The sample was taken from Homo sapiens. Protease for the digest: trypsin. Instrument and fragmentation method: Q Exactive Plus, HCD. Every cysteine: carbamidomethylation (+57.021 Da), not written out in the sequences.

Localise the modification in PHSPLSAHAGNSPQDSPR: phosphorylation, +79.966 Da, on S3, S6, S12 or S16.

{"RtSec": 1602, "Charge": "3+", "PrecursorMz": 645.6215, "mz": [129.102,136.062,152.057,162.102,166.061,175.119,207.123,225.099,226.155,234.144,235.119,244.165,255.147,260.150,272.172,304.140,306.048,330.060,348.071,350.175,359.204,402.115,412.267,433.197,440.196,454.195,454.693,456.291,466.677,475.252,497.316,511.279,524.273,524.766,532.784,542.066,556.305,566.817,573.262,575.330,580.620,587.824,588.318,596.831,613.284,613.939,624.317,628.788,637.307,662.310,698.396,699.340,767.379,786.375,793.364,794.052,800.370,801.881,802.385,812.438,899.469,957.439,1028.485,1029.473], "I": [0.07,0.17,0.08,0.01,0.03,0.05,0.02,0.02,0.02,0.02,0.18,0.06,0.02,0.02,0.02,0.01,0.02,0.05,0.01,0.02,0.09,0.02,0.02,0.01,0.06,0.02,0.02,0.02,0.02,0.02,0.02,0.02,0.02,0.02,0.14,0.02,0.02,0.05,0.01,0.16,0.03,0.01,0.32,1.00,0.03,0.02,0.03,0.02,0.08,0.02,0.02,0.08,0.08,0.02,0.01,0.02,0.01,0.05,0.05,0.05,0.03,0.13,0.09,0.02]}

The modification is assigned to S3: PHS(ph)PLSAHAGNSPQDSPR. The ions b3 at 402.115, y13(2+) at 662.310 and y15(2+) at 767.379 fit S3 and not S6. There is a fit between y15(2+) at 767.379, y9 at 957.439 and y10 at 1028.485 and S3, and none between y15(2+) at 767.379, y9 at 957.439 and y10 at 1028.485 and S12. Judged by y3 at 359.204, y9 at 957.439 and y10 at 1028.485, the fit is to S3 and not to S16.

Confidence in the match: very high, 99%
Peak assignments: 235.119 b2, 957.439 y9, 1028.485 y10, 359.204 y3, 767.379 y15(2+), 699.340 y6, 802.385 y16-98(2+) isotope, 801.881 y16-98(2+), 175.119 y1, 402.115 b3, 454.693 b8(2+) isotope, 454.195 b8(2+), 207.123 a2, 786.375 y7, 350.175 y6(2+), 662.310 y13(2+), 255.147 y2-17, 272.172 y2, 304.140 b3-98